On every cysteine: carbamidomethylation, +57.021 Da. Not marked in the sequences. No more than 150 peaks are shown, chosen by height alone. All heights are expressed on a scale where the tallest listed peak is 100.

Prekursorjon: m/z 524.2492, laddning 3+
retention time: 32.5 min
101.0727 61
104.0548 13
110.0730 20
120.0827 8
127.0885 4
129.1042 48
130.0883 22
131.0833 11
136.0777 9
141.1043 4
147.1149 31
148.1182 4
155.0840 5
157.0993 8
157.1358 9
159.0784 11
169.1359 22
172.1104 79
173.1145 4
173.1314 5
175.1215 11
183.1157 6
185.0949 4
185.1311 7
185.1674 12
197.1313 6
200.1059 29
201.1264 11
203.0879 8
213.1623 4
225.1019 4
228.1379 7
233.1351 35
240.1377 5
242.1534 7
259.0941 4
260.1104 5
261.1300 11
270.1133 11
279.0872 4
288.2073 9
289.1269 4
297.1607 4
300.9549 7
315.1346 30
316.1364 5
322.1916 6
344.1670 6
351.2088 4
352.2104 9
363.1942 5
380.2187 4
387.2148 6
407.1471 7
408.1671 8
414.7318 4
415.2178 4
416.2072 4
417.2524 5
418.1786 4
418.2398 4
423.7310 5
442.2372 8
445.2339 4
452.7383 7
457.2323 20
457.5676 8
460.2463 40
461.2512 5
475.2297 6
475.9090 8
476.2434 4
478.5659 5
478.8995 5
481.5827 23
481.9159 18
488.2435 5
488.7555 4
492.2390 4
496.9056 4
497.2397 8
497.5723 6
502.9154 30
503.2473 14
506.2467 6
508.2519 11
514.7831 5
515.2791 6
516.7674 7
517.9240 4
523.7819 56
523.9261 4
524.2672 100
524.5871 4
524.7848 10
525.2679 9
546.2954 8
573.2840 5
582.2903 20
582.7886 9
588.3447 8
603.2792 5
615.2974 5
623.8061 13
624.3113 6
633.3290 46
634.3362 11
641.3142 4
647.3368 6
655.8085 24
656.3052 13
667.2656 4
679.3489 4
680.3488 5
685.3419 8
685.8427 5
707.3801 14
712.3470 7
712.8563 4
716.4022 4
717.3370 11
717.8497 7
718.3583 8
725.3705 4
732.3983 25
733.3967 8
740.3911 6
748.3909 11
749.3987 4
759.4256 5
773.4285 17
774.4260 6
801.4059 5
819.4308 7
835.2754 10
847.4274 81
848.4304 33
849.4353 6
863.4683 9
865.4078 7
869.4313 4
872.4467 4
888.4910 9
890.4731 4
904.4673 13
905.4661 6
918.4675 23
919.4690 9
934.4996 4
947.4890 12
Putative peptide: M[+15.9949]LM[+15.9949]MQMGQKPSEK
Certainty: very strong, 98%
Mods: oxidation on M1 and oxidation on M3
Monoisotopic mass: 1569.7023 Da
Explained intensity: 31%
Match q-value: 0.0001
Observed mass: 1569.726 Da
Residues whose order the peaks leave open: S11-E12
Ion assignments: 101.0727 (imm(Q)), 129.1042 (y1-H2O), 460.2463 (y4), 233.1351 (a2), 147.1149 (y1), 502.9154 (parent-CH4SO³⁺), 655.8085 (y11²⁺), 130.0883 (y1-NH3), 582.2903 (y10²⁺), 773.4285 (y7), 503.2473 (parent-CH4SO³⁺ M+1), 623.8061 (y11-CH4SO²⁺), 656.3052 (y11²⁺ M+1), 904.4673 (y8), 104.0548 (imm(M)), 261.1300 (b2), 508.2519 (y9-NH3²⁺), 582.7886 (y10²⁺ M+1), 442.2372 (y4-H2O), 588.3447 (y5), 408.1671 (b3), 712.3470 (y12²⁺), 407.1471 (int(M[+15.9949]MQ)), 452.7383 (y8²⁺), 516.7674 (y9²⁺), 344.1670 (b3-CH4SO), 197.1313 (b2-CH4SO), 624.3113 (y11-CH4SO²⁺ M+1), 774.4260 (y7 M+1), 387.2148 (y7²⁺), 905.4661 (y8 M+1), 680.3488 (y12-CH4SO²⁺), 363.1942 (y3), 573.2840 (y10-H2O²⁺), 461.2512 (y4 M+1), 716.4022 (y6), 667.2656 (b5), 148.1182 (y1 M+1)
Likely also present: VGAATETELR/2 at m/z 523.78, with 157.0993 (b2), 175.1215 (y1), 228.1379 (b3), 288.2073 (y2), 417.2524 (y3), 748.3909 (y6), 819.4308 (y7), 872.4467 (b9), 890.4731 (y8), 947.4890 (y9)

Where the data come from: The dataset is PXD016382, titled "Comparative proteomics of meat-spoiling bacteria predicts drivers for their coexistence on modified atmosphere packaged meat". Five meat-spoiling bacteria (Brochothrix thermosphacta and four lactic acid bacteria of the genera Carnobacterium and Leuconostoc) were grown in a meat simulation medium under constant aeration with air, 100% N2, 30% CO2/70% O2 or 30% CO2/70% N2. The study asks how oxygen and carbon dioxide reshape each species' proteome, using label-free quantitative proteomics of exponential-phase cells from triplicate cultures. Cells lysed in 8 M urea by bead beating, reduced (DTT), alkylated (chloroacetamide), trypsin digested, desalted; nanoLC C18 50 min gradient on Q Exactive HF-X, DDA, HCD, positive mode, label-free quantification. Digestion protease: trypsin. Fragment spectra were generated by HCD and measured on Q Exactive HF-X.